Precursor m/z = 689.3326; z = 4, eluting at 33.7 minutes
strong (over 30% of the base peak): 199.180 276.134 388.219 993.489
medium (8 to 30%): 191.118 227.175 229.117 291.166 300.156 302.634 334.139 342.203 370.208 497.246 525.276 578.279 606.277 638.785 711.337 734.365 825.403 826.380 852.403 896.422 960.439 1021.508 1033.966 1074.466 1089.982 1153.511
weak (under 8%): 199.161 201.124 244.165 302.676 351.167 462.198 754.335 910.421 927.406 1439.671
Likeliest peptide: LLDAFQFTDKHGEVC(cam)PANWHPGSK (confident)
PTMs: carbamidomethylation on C15
Elemental formula: C124H180N34O36S
Error: -0.3 ppm
Cleavages seen: 12 of 23
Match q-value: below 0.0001
Measured neutral mass: 2753.301 Da
Residues the ladder does not order: A4-Q6, T8-D9, K10-V14, N18-W19, G22-K24
Explained peaks: [(388.219, "y4"), (199.180, "a2"), (993.489, "y9"), (276.134, "int. FQ"), (227.175, "b2"), (342.203, "b3"), (825.403, "y7"), (606.277, "int. PANWH"), (229.117, "int. LD"), (525.276, "y5"), (497.246, "y9²⁺"), (300.156, "int. LDA"), (1033.966, "y18²⁺"), (896.422, "y8"), (1153.511, "y10"), (334.139, "int. DAF"), (960.439, "y17²⁺"), (291.166, "y3"), (370.208, "y4-H2O"), (852.403, "y15²⁺"), (201.124, "int. LD-CO"), (462.198, "int. DAFQ")]

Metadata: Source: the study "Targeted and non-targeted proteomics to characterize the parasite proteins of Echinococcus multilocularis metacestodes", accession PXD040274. The sample was taken from Echinococcus multilocularis. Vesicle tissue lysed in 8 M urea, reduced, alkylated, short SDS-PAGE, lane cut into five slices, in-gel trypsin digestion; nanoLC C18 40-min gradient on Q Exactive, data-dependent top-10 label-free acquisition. Sample conditions: material: metacestode vesicle tissue; method: nanoLC C18, Q Exactive, data-dependent label-free. The proteins underwent trypsin digestion. Method used for fragmentation: HCD.